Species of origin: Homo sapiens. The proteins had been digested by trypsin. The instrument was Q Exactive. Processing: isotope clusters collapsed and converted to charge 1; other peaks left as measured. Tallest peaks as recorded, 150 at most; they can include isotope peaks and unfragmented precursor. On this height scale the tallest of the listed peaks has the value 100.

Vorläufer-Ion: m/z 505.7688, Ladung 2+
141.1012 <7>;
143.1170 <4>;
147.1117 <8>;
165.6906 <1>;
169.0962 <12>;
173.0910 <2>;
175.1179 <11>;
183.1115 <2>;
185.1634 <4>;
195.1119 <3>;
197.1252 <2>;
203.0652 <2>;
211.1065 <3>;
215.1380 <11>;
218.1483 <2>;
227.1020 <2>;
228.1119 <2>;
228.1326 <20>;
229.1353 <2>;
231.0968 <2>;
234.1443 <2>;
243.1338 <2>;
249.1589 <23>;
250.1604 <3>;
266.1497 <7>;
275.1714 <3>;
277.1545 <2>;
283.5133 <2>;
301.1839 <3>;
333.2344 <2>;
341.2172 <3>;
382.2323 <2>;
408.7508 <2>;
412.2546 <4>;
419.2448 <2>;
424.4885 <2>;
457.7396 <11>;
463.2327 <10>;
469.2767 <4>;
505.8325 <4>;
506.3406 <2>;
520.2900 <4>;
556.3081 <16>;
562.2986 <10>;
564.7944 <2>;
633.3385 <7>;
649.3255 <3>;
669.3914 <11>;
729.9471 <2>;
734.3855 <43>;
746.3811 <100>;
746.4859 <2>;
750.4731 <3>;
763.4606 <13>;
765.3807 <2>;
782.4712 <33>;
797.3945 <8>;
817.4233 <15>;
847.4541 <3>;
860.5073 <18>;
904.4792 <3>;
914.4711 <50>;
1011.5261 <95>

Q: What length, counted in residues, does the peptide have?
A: It has 10 residues.

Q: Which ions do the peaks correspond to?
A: y1 (147.1117), y2 (218.1483), y3 (275.1714), y5 (463.2327), y6 (562.2986), y7 (633.3385), y8 (734.3855), b2 (277.1545), a2 (249.1589), a2 13C (250.1604)

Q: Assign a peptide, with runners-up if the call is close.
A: YLTAVGMGAK
Match probability: 0.99

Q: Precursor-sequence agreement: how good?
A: Referenced to the computed m/z of 505.7706, the error is -3.6 ppm.

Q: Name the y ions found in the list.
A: y1, y2, y3, y5, y6, y7 and y8.